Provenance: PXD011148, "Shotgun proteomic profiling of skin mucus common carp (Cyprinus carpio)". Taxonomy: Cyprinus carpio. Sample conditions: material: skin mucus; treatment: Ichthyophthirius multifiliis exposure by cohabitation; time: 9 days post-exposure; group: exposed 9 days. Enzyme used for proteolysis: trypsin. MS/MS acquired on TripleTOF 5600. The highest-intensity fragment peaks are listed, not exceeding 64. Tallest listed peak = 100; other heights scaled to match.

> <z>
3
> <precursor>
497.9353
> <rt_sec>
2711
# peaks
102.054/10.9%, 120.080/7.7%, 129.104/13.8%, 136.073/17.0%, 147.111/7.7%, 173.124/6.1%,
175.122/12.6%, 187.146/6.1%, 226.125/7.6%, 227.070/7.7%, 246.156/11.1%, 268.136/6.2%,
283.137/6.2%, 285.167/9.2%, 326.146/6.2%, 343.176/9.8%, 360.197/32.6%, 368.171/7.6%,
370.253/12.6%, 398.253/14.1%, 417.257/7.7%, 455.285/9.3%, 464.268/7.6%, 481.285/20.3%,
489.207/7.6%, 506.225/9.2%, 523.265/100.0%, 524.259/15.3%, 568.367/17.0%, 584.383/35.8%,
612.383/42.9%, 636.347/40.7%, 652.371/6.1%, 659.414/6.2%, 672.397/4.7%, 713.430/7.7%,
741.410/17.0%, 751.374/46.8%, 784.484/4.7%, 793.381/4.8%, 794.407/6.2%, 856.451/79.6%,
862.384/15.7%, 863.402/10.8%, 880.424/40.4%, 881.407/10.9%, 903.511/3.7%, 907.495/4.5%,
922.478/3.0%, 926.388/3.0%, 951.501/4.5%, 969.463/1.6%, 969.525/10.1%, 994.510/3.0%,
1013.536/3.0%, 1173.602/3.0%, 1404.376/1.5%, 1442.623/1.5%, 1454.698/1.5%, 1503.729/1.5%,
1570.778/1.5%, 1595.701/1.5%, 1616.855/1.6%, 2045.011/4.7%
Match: RQITIEDLYNAR [99%]
Modifications: none | Elemental formula: C64H106N20O21 | Share of listed intensity explained: 64% | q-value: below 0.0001 | Measured neutral mass: 1490.784 Da
Identified fragments:
m/z 175.122: y1
m/z 246.156: y2
m/z 360.197: y3
m/z 523.265: y4
m/z 636.347: y5
m/z 751.374: y6
m/z 880.424: y7
m/z 285.167: b2
m/z 398.253: b3
m/z 612.383: b5
m/z 856.451: b7
m/z 969.525: b8
m/z 343.176: y3-NH3
m/z 863.402: y7-NH3
m/z 268.136: b2-NH3
m/z 481.285: b4-H2O
m/z 370.253: a3
m/z 506.225: internal DLYN
m/z 102.054: imm(E)
m/z 136.073: imm(Y)